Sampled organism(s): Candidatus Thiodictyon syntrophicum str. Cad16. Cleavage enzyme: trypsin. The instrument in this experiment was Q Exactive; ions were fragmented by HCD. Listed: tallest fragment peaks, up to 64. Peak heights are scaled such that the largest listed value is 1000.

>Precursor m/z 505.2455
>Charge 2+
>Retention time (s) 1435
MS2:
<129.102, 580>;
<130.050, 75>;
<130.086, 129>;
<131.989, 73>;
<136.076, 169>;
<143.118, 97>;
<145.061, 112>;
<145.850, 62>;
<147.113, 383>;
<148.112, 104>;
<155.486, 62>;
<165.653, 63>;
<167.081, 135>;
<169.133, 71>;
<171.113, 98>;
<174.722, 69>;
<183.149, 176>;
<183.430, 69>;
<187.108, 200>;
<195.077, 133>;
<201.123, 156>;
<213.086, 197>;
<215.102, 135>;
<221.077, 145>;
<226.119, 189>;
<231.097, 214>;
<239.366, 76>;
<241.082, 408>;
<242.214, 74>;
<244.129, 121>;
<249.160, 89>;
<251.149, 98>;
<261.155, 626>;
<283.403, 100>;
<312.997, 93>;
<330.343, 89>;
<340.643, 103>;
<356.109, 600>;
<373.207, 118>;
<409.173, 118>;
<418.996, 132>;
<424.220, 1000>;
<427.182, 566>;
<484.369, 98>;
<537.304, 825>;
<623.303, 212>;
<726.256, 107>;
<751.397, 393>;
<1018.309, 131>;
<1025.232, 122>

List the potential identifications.
EEDVIYNK, probability 99%

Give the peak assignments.
129.102  y1-H2O+
130.086  y1-NH3+
136.076  imm(Y)
147.113  y1+
187.108  internal-DV-CO
215.102  internal-DV
231.097  a2+
241.082  b2-H2O+
244.129  y2-NH3+
261.155  y2+
356.109  b3-H2O+
424.220  y3+
537.304  y4+
751.397  y6+

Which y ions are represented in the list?
y1, y2, y3, y4 and y6.